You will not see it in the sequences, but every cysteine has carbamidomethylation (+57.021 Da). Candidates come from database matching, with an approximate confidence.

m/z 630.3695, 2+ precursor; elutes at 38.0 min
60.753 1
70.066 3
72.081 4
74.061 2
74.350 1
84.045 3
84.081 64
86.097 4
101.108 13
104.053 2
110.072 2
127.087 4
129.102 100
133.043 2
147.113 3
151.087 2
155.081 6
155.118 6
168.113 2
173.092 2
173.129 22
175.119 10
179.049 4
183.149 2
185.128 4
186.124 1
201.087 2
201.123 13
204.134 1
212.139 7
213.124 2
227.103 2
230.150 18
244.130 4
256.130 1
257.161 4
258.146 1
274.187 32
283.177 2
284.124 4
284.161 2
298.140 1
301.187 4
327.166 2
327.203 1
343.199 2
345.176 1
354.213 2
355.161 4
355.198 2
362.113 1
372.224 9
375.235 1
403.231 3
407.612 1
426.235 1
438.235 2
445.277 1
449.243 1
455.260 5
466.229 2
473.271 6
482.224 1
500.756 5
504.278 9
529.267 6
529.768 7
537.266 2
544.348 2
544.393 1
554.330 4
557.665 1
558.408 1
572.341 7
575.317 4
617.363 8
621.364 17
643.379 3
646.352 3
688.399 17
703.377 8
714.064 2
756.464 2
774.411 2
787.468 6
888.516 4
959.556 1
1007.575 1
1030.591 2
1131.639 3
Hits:
  KTAATVAITEVR [99%]
Mods: none
Chemical formula: C54H98N16O18
Intensity explained: 53%
Protein: 60S ribosomal protein L8 (CNAG_05555, J9VX05)
Location: 195-206
Protein's organism: Cryptococcus neoformans
Measured neutral mass: 1258.724 Da
Peak identities: 72.08 -> immonium V | 74.06 -> immonium T | 84.05 -> immonium E-H2O | 84.08 -> immonium K-NH3 | 86.10 -> immonium L/I | 101.11 -> a1 | 175.12 -> y1 | 212.14 -> b2-H2O | 213.12 -> b2-NH3 | 230.15 -> b2 | 244.13 -> int(TAA) | 257.16 -> y2-NH3 | 274.19 -> y2 | 283.18 -> b3-H2O | 284.16 -> b3-NH3 | 301.19 -> b3 | 343.20 -> int(AATV) | 345.18 -> int(TAAT) | 354.21 -> b4-H2O | 355.20 -> b4-NH3 | 372.22 -> b4 | 403.23 -> y3 | 445.28 -> a5 | 455.26 -> b5-H2O | 473.27 -> b5 | 504.28 -> y4 | 544.35 -> a6 | 554.33 -> b6-H2O | 572.34 -> b6 | 617.36 -> y5 | 621.36 -> p-H2O++ | 643.38 -> b7 | 688.40 -> y6 | 756.46 -> b8 | 787.47 -> y7 | 888.52 -> y8 | 959.56 -> y9 | 1030.59 -> y10 | 1131.64 -> y11

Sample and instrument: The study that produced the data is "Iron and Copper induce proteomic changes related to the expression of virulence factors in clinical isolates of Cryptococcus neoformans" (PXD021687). Organism(s): Cryptococcus neoformans VNI. Sample details: strain: clinical isolate 2807 (VNI); material: cytoplasmic protein extract of yeast cells; medium: minimal medium. Proteolytic enzyme: trypsin. Recorded on Q Exactive HF.